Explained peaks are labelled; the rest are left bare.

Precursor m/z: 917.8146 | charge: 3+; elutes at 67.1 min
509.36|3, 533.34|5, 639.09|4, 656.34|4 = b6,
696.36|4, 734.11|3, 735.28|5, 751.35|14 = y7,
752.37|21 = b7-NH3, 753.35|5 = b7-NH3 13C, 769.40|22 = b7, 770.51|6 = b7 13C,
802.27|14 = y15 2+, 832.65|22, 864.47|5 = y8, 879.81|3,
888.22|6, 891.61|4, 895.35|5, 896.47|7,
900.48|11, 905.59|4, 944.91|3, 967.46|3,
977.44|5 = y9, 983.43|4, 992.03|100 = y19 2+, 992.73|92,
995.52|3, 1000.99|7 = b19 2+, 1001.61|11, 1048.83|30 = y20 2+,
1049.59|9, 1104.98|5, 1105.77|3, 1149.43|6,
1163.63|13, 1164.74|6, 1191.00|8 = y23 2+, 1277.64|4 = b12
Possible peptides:
1. DQQGNIIPPSVKPGDEVLLPEYGGTK	0.90
Molecular formula: C122H195N31O41
Monoisotopic mass: 2750.4127 Da
Share of listed intensity explained: 50%
Cleavages seen: 8 of 25
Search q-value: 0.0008
Neutral mass: 2750.422 Da

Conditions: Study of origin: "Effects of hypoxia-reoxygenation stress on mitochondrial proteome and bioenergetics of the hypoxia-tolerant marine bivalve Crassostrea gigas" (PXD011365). Material from Magallana gigas was analysed. Sample details: material: gill mitochondria. The digestion used trypsin. The data were collected using CID fragmentation. Fragment m/z values are accurate only to about 0.5.